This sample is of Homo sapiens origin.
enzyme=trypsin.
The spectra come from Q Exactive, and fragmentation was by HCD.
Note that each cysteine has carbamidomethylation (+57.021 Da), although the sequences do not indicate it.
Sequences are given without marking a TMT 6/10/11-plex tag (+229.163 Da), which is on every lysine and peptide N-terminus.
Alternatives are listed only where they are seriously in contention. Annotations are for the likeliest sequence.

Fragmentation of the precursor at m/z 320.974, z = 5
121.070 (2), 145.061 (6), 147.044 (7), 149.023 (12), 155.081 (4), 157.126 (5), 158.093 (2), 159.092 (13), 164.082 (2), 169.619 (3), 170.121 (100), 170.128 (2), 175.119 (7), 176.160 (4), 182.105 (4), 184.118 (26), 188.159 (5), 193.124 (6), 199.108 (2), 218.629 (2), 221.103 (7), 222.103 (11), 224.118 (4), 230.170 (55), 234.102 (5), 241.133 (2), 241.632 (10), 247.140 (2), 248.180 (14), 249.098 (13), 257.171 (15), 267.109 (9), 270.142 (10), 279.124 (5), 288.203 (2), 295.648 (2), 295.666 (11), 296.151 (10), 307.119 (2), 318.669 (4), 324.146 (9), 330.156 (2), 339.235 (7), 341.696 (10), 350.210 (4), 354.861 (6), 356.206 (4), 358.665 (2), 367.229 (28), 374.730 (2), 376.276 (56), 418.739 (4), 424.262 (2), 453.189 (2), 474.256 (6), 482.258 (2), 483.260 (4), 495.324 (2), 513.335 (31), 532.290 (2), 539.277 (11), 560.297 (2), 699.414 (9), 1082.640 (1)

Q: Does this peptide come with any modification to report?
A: Yes. Reportable: deamidation on N2.

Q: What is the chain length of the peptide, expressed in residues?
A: Number of residues: 9.

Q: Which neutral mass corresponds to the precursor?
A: With 1.00728 as the proton mass, (m/z − 1.00728) × 5 = 1599.834 Da.

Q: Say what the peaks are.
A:
  376.276 y1
  230.170 cleaved tag
  513.335 y2
  367.229 b1
  184.118 b1(2+)
  257.171 y2(2+)
  249.098 int. EH-H2O
  159.092 imm(W)
  539.277 b3
  241.632 b2(2+)
  270.142 b3(2+)
  296.151 int. HW-CO
  341.696 y3-NH3(2+)
  267.109 int. EH
  324.146 int. HW
  699.414 y3
  339.235 a1
  354.861 y6(3+)
  474.256 y5-H2O(2+)
  318.669 b4(2+)
  418.739 y4(2+)
  350.210 y3(2+)
  155.081 int. GP
  483.260 y5(2+)
  495.324 y2-H2O
  453.189 int. EHW
  560.297 y7(2+)
  482.258 b2

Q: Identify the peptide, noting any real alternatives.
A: HN[+0.9840]GPEHWHK
Conf.: secure, 99%
Other candidates: nothing close

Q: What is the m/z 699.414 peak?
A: m/z 699.414 corresponds to y3, i.e. the last 3 residues (WHK), charge 1+.

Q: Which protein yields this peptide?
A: Carbonic anhydrase 2 (CA2, P00918), residues 10 to 18; the same sequence is also encoded elsewhere (other genes: 1).

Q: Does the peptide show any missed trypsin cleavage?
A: Count: 0.

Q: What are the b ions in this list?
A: b1, b2, b3 and b4.